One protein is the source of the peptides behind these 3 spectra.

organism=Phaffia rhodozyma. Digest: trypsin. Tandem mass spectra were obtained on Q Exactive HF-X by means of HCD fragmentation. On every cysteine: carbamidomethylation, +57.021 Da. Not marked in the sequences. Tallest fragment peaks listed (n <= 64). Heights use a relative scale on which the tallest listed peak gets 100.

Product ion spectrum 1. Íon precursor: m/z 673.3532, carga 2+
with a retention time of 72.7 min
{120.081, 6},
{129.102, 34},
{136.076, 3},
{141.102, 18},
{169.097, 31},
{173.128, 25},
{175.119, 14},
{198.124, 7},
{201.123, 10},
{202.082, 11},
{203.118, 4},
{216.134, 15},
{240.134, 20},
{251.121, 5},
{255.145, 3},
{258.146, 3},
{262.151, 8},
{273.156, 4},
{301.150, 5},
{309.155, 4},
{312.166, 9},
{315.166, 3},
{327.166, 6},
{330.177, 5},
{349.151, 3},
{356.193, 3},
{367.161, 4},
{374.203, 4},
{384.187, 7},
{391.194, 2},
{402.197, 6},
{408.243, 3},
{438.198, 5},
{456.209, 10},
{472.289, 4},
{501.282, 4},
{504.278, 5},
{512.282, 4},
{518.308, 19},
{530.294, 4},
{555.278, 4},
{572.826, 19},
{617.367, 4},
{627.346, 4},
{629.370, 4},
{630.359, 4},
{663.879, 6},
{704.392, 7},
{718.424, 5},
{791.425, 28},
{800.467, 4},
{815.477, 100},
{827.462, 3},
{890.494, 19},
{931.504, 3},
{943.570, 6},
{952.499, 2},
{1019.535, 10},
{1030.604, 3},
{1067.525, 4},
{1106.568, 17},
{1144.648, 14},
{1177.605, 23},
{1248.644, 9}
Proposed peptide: PAASEVSSILESR (99%)
Peaks accounted for: b2 (169.097), y7 (791.425), y11 (1177.605), b3 (240.134), y8 (890.494), a2 (141.102), y10 (1106.568), y1 (175.119), b5 (456.209), y9 (1019.535), y12 (1248.644), y2 (262.151), y6 (704.392), b4 (327.166), y4 (504.278), b5-H2O (438.198), b4-H2O (309.155), y5 (617.367), b6 (555.278), y3 (391.194)

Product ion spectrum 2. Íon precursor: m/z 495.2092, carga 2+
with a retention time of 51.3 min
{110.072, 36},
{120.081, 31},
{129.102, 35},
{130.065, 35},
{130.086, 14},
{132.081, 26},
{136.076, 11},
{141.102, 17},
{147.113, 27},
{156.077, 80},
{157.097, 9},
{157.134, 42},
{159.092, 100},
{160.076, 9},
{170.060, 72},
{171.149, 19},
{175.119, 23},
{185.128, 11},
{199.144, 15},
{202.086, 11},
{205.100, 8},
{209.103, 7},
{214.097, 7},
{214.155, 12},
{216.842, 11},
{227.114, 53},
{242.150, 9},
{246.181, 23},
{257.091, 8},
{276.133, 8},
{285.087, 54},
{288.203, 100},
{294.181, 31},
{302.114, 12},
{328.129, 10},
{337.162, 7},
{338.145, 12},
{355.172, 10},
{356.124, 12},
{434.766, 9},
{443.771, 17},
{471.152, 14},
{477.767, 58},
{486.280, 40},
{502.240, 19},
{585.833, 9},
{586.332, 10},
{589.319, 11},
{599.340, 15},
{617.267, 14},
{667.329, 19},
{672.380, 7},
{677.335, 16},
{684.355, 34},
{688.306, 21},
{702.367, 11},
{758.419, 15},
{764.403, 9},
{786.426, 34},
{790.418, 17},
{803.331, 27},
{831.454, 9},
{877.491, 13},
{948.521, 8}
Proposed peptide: WDADFQAH (99%)
Peaks accounted for: Imm-W (159.092), y1 (156.077), y2 (227.114), Imm-H (110.072), Imm-F (120.081), y7 (803.331), y6 (688.306), y4 (502.240), y5 (617.267), b2 (302.114), y3-NH3 (338.145), y3 (355.172), y3-H2O (337.162), y2-H2O (209.103)

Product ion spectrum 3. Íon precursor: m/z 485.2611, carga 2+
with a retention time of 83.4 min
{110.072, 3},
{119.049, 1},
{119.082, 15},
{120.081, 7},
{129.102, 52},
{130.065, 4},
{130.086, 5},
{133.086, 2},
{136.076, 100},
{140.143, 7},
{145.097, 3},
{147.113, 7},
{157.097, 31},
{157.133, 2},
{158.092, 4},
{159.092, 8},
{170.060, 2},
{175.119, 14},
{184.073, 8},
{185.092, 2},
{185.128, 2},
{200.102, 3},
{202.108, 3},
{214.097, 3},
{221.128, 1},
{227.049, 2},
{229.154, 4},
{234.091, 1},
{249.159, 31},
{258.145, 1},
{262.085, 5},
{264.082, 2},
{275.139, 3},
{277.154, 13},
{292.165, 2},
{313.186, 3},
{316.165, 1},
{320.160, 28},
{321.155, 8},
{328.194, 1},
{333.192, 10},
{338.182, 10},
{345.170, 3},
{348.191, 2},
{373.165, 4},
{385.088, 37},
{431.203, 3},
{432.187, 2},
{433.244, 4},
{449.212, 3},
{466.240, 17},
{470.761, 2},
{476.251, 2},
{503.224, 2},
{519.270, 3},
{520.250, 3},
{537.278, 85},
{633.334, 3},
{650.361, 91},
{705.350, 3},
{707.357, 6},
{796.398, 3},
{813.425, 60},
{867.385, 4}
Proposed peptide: [+43.0058]-LYLAQYR (85%)
Peaks accounted for: Imm-Y (136.076), y5 (650.361), y4 (537.278), y6 (813.425), a1 (129.102), b1 (157.097), internal-YL-CO (249.159), b2 (320.160), y3 (466.240), y1 (175.119), internal-YL (277.154), y2 (338.182), y2-NH3 (321.155), b3 (433.244), y1-NH3 (158.092), internal-AQ (200.102), internal-LAQ (313.186), y4-H2O (519.270), y3-NH3 (449.212), y5-NH3 (633.334), y6-NH3 (796.398), y4-NH3 (520.250), internal-LA-CO (157.133), internal-LA (185.128), parent-H2O++ (476.251), a2 (292.165), internal-YLA (348.191)

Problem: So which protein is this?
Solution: ATP synthase subunit alpha (A0A0F7SX45).

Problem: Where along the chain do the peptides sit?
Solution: PAASEVSSILESR (37-49), LYLAQYR (426-432), WDADFQAH (498-505).

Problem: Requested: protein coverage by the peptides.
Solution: The sequence coverage is 28 of 544 residues, equal to 5%.